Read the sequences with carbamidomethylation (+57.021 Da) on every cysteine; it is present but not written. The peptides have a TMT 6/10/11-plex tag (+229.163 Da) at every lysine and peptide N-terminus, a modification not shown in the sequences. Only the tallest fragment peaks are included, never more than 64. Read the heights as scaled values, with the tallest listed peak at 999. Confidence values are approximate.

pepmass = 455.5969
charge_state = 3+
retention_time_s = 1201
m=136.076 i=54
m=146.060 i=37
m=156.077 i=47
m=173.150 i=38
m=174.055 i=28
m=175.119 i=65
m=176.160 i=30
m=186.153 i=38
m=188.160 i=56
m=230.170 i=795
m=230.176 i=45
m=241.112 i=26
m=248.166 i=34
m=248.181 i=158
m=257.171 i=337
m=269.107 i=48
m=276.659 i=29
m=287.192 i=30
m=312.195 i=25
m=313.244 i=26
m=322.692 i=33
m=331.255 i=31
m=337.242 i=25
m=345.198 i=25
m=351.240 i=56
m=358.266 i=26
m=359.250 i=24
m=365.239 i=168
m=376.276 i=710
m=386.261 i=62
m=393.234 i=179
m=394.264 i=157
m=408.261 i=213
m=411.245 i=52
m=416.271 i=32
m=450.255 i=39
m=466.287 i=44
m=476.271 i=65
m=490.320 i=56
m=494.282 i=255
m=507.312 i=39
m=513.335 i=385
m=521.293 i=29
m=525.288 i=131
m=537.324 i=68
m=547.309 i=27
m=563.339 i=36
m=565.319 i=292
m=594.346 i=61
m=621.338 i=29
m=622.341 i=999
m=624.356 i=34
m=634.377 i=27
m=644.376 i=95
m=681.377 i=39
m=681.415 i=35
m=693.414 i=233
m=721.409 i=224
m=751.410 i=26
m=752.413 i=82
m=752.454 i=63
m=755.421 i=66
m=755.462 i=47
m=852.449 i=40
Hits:
1) YTAGVMHK | 99%
Precursor mass error: +0.1 ppm
Neutral mass: 1363.769 Da
Peak identities: 622.341 is b4, 230.170 is tag ion, 376.276 is y1, 513.335 is y2, 257.171 is y2++, 565.319 is b3, 494.282 is b2, 693.414 is a5, 721.409 is b5, 393.234 is b1, 365.239 is a1, 644.376 is y3, 537.324 is a3, 476.271 is b2-H2O, 594.346 is a4, 136.076 is imm Y, 269.107 is int MH, 466.287 is a2, 852.449 is b6, 322.692 is y3++, 547.309 is b3-H2O, 241.112 is int MH-CO, 358.266 is y1-H2O, 359.250 is y1-NH3

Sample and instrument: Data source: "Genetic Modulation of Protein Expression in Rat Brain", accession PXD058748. Derived from Rattus norvegicus. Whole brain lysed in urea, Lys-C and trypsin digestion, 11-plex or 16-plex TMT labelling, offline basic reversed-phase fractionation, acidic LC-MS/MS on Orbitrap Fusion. Sample details: material: whole brain. The sample was digested using trypsin. Spectra were recorded on Orbitrap Fusion using HCD fragmentation.